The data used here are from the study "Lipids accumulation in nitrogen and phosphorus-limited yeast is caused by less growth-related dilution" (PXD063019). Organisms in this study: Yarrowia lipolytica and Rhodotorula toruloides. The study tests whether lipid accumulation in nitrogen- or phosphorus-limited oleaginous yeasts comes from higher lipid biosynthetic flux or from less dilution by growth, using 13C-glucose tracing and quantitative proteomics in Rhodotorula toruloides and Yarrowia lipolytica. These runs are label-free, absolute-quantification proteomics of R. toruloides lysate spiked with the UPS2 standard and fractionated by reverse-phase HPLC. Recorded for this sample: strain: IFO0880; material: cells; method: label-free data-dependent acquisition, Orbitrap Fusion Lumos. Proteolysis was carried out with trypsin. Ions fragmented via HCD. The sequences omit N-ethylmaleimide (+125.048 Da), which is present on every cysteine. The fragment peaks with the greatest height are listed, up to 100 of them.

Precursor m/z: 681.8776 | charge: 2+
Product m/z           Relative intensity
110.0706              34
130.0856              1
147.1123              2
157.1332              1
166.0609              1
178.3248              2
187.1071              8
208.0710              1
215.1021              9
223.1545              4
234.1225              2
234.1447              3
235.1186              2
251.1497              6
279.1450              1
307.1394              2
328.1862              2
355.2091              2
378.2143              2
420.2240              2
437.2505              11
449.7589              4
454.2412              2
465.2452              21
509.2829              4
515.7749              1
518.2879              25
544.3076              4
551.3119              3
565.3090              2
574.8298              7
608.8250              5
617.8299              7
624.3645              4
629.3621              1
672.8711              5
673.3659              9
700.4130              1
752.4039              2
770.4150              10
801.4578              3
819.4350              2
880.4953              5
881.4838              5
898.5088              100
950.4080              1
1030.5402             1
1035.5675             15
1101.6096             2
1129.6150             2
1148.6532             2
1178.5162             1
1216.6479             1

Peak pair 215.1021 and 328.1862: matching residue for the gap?
The match is leucine or isoleucine (L/I): gap 113.0841, residue mass 113.0841.

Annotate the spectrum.
Imm-H: 110.0706
y1-NH3: 130.0856
y1: 147.1123
a2: 187.1071
b2: 215.1021
LH-CO internal: 223.1545
y2: 234.1447
HP internal: 235.1186
LH internal: 251.1497
b3: 328.1862
PTR internal: 355.2091
a4: 437.2505
y8 2+: 449.7589
b4: 465.2452
y9-H2O 2+: 509.2829
b9 2+: 515.7749
y9 2+: 518.2879
y5: 544.3076
b10 2+: 565.3090
y10 2+: 574.8298
b11 2+: 608.8250
y11 2+: 624.3645
precursor-H2O 2+: 672.8711
precursor-NH3 2+: 673.3659
y6: 700.4130
y7: 801.4578
y8-H2O: 880.4953
y8-NH3: 881.4838
y8: 898.5088
b9: 1030.5402
y9: 1035.5675
a10: 1101.6096
b10: 1129.6150
y10: 1148.6532
b11: 1216.6479

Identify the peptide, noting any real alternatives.
DVLHPTRPNVSK (99%)

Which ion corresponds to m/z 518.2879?
m/z: 518.2879 | Ion: y9 2+ | Description: the last 9 residues (HPTRPNVSK), charge 2+

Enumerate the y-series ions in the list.
y1, y2, y5, y6, y7, y8, y9, y10 and y11.

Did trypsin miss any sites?
No, none.

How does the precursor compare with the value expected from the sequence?
Calc. m/z 681.8781, error -0.7 ppm.